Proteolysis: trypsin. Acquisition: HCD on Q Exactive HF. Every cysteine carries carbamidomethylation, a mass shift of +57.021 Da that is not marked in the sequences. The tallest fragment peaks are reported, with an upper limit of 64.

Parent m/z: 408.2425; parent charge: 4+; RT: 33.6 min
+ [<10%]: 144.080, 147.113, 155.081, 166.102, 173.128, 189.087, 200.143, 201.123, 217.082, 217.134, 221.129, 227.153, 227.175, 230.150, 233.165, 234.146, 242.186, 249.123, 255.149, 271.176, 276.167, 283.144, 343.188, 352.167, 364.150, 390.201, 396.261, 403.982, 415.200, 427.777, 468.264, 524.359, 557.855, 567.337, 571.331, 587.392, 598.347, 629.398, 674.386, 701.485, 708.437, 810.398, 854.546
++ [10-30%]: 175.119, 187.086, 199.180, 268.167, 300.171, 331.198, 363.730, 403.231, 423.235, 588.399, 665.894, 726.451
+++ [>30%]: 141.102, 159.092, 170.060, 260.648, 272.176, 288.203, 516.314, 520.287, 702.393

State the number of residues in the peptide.
Its length is 14 residues.

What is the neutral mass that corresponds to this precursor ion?
Multiplying (m/z − 1.00728) by 4 gives a neutral mass of 1628.941 Da.

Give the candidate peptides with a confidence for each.
WLSEFLKPGLKPSK (98%)

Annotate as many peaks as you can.
147.113 y1 | 159.092 imm W | 166.102 y3^2 | 230.150 y4^2 | 234.146 y2 | 268.167 internal PGL | 272.176 a2 | 300.171 b2 | 331.198 y3 | 363.730 y7^2 | 364.150 internal SEF | 390.201 internal EFL | 396.261 internal LKPG | 403.982 precursor-17^4 | 427.777 y8^2 | 557.855 y10^2 | 629.398 y6 | 665.894 y12^2 | 708.437 y7-18 | 726.451 y7 | 854.546 y8

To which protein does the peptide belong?
Beta-glucosidase 19 (BGLU19, Q9LIF9), residues 506 to 519; it is shared, with other genes numbering 2.

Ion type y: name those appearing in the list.
y1, y2, y3, y4, y6, y7, y8, y10 and y12.

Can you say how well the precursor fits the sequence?
The error is +7.3 ppm relative to the theoretical m/z of 408.2395.